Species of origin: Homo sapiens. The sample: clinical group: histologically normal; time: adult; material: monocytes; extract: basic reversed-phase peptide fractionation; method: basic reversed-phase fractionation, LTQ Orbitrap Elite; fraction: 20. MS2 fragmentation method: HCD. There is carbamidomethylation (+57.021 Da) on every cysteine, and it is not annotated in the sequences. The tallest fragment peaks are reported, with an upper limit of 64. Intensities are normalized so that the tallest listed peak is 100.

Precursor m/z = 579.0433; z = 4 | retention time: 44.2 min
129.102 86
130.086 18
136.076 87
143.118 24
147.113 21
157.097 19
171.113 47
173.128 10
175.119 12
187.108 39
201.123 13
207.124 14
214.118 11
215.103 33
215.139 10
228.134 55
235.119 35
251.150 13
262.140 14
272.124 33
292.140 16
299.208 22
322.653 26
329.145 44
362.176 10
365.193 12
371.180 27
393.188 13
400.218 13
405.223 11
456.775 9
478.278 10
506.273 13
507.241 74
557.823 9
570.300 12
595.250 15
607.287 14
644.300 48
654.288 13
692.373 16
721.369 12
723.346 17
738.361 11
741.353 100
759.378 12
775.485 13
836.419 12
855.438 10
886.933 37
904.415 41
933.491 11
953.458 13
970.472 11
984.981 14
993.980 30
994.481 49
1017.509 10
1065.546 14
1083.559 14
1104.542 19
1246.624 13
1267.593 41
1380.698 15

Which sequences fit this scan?
  LGGVDVTGPHLYSIYPHGSTDK | 99%

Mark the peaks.
147.113 y1; 262.140 y2; 507.241 y5; 644.300 y6; 322.653 y6^2; 741.353 y7; 371.180 y7^2; 904.415 y8; 1017.509 y9; 1104.542 y10; 1267.593 y11; 759.378 y13^2; 886.933 y16^2; 993.980 y18^2; 171.113 b2; 228.134 b3; 129.102 y1-18; 130.086 y1-17; 723.346 y7-18; 362.176 y7-18^2; 984.981 y18-18^2; 143.118 a2; 157.097 internal-GV; 173.128 internal-VT-28; 187.108 internal-VD-28; 201.123 internal-VT; 207.124 internal-PH-28; 214.118 internal-GGV; 215.103 internal-VD; 235.119 internal-PH; 251.150 internal-HL; 272.124 internal-GVD; 292.140 internal-GPH; 329.145 internal-GGVD; 393.188 internal-TGPH; 405.223 internal-GPHL; 595.250 internal-PHGSTD; 136.076 imm Y; 994.481 y18^2 iso1

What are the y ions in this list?
y1, y2, y5, y6, y7, y8, y9, y10, y11, y13, y16 and y18.

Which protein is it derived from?
Proteasome subunit beta type-7 (PSMB7, Q99436), residues 143 to 164.

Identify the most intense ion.
m/z 741.353 is y7: the last 7 residues (PHGSTDK), charge 1+.

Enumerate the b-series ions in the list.
b2 and b3.